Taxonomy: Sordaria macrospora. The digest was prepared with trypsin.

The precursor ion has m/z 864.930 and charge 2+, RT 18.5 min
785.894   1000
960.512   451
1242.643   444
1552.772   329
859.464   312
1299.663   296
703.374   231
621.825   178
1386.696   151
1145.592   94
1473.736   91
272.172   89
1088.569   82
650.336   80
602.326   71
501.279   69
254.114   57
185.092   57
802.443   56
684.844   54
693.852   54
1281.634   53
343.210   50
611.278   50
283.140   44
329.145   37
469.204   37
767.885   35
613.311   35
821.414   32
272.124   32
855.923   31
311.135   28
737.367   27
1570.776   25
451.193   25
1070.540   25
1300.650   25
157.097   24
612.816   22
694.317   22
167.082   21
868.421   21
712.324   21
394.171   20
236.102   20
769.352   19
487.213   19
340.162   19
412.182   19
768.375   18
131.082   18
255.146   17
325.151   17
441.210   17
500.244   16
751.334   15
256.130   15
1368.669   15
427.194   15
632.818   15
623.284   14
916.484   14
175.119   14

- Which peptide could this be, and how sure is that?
    SAPSSGPGQTGVTTGTAPR (secure, 99%)

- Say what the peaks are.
  785.894 y(17)^2, 960.512 y(10), 1242.643 y(13), 1552.772 y(17)-H2O, 859.464 y(9), 1299.663 y(14), 703.374 y(7), 621.825 y(13)^2, 1386.696 y(15), 1145.592 y(12), 1473.736 y(16), 272.172 y(2), 1088.569 y(11), 650.336 y(14)^2, 602.326 y(6), 501.279 y(5), 254.114 internal PSS-H2O, 185.092 internal PS, 802.443 y(8), 684.844 y(15)-H2O^2, 693.852 y(15)^2, 343.210 y(3), 283.140 internal PGQ, 329.145 internal PSSG, 469.204 b(6)-H2O, 613.311 y(13)-NH3^2, 821.414 y(18)^2, 272.124 internal PSS, 855.923 parent-H2O^2, 737.367 y(16)^2, 1570.776 y(17), 157.097 internal GV, 612.816 y(13)-H2O^2, 167.082 internal PS-H2O, 769.352 b(9), 487.213 b(6), 340.162 internal GPGQ, 412.182 b(5)-H2O, 131.082 a(2), 255.146 y(2)-NH3, 325.151 b(4)-H2O, 441.210 internal PGQTG, 751.334 b(9)-H2O, 256.130 b(3), 623.284 b(8)-H2O, 175.119 y(1)

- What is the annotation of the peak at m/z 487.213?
  At m/z 487.213: b(6), corresponding to the first 6 residues (SAPSSG), charge 1+.